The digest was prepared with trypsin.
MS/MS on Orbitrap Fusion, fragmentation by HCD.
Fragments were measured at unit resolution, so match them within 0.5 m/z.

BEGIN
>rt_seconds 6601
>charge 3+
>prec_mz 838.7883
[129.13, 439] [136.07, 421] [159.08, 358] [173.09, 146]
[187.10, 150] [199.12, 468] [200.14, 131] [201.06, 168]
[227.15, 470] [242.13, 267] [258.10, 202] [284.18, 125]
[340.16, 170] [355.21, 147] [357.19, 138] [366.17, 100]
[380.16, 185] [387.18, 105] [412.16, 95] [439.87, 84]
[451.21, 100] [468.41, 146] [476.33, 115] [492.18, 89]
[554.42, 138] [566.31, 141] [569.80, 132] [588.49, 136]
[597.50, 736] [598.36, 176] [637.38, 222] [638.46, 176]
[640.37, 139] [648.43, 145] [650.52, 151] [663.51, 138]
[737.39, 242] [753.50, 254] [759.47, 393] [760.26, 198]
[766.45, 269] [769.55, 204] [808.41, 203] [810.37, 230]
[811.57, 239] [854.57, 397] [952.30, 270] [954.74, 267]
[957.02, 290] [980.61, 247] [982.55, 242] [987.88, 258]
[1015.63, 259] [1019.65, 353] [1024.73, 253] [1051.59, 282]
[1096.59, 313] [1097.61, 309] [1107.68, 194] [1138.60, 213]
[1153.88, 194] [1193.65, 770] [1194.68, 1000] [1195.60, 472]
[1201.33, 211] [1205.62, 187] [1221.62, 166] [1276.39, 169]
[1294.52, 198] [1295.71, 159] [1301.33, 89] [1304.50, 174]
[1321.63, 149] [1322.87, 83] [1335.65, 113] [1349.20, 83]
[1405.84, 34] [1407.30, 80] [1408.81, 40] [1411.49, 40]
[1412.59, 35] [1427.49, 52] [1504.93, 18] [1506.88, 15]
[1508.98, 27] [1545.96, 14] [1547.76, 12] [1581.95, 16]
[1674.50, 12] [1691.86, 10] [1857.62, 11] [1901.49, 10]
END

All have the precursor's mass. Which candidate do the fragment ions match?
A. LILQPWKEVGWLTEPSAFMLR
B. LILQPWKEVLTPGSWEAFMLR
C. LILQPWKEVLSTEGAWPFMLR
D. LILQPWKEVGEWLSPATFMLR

LILQPWKEVLTPGSWEAFMLR (B). Counting the matched b and y ions gives 13 for A, 20 for B, 15 for C and 12 for D.

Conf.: very strong
Assignments: 566.31: y4 | 637.38: y5 +A | 766.45: y6 +E | 1096.59: y9 +GSW | 1193.65: y10 +P | 597.50: y10^2 | 1506.88: y13 +VLT | 1201.33: y20^2 | 227.15: b2 +LI | 340.16: b3 +L | 468.41: b4 +Q | 1107.68: b9 | 554.42: b9^2 | 588.49: y10-H2O^2 | 1545.96: b14-NH3 | 199.12: a2 | 980.61: a8 | 159.08: W immonium